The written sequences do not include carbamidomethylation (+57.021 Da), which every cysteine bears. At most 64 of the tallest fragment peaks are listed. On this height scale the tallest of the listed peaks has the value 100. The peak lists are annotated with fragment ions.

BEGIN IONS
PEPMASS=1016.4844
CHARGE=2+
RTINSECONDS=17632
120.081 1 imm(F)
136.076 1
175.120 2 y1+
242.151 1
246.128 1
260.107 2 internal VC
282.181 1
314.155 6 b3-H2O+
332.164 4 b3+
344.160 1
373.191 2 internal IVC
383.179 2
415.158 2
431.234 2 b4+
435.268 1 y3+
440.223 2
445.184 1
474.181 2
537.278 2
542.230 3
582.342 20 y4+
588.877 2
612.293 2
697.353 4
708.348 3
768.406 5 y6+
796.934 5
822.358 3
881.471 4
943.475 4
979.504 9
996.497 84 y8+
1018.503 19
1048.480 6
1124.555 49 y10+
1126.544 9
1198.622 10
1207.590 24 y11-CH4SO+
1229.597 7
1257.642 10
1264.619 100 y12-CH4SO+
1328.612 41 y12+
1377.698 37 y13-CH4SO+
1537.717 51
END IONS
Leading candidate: MSIVCIGM(ox)GAPMADFFIR
Posterior probability: 99%
Also possible: nothing close
Modified residues: oxidation on M8
Chemical formula: C89H142N22O24S4
Error: +4.5 ppm
Matched intensity: 69%
Bonds covered: 9 of 17
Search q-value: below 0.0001
Precursor neutral mass: 2030.954 Da
Stretches of unproven order: M1-I3, C5-I6, G7-M8, G9-A10, P11-M12, A13-D14, F16-I17

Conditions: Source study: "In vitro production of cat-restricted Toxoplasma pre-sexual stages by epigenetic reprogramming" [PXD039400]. Organisms in this study: Homo sapiens and Toxoplasma gondii RH. Experimental condition: strain: RH AP2XII-1 mAID / AP2XI-2 mAID; material: infected human foreskin fibroblast cells; genotype: AP2XII-1 and AP2XI-2 conditional double knockdown (auxin-inducible degron); treatment: indole-3-acetic acid (AP2 depletion); time: 48 h; medium: DMEM with 10% fetal bovine serum. enzyme=trypsin. The experiment used Q Exactive HF as its mass spectrometer.